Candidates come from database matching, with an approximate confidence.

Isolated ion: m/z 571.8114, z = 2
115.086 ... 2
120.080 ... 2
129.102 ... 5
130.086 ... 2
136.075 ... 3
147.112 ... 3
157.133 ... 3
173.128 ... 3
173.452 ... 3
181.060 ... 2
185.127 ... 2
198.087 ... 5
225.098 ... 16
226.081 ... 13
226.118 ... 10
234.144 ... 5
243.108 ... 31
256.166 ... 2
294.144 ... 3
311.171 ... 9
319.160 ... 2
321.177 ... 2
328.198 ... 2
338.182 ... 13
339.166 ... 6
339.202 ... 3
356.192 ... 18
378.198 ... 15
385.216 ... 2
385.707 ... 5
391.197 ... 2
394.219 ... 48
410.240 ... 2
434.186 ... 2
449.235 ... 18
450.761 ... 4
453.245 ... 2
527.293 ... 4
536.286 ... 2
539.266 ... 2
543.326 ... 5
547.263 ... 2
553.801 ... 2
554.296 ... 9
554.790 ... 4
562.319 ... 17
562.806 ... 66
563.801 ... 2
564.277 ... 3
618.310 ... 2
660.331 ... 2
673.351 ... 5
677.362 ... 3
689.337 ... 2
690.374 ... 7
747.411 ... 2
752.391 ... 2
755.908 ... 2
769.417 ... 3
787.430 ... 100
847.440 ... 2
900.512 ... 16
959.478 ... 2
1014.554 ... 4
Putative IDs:
#1 QNLPQLAGSSK, probability 99%
Formula: C48H83N15O17 | Calculated monoisotopic mass: 1141.6091 Da | Precursor mass error: -0.8 ppm | Intensity explained: 86% | Cleavages seen: 10 of 10 | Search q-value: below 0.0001 | From protein: Transketolase (tkt, A0ABV1DCG3) | Residues: 521-531 | Residues whose order the peaks leave open: none
Marked peaks: y1-H2O at 129.10; y1-NH3 at 130.09; y1 at 147.11; int. LA-CO at 157.13; int. LA at 185.13; b2-H2O at 225.10; b2-NH3 at 226.08; int. PQ at 226.12; y2 at 234.14; b2 at 243.11; y3 at 321.18; a3 at 328.20; b3-H2O at 338.18; b3-NH3 at 339.17; int. LPQ at 339.20; b3 at 356.19; y4 at 378.20; y8-H2O++ at 385.22; y8-NH3++ at 385.71; y8++ at 394.22; int. PQLA at 410.24; y5 at 449.24; y9++ at 450.76; b4 at 453.25; int. PQLAGS at 554.30; y6 at 562.32; parent-H2O++ at 562.81; b5-NH3 at 564.28; y7-NH3 at 673.35; b6-NH3 at 677.36; y7 at 690.37; b7-H2O at 747.41; y8-H2O at 769.42; y8 at 787.43; y9 at 900.51; y10 at 1014.55

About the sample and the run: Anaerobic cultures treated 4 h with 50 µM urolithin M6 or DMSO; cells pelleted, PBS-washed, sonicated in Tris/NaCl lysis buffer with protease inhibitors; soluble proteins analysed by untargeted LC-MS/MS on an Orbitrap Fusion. Sample details: material: cell lysate; treatment: vehicle (DMSO); time: 4 h. The peptides result from digestion with trypsin. The spectra were recorded on Orbitrap Fusion.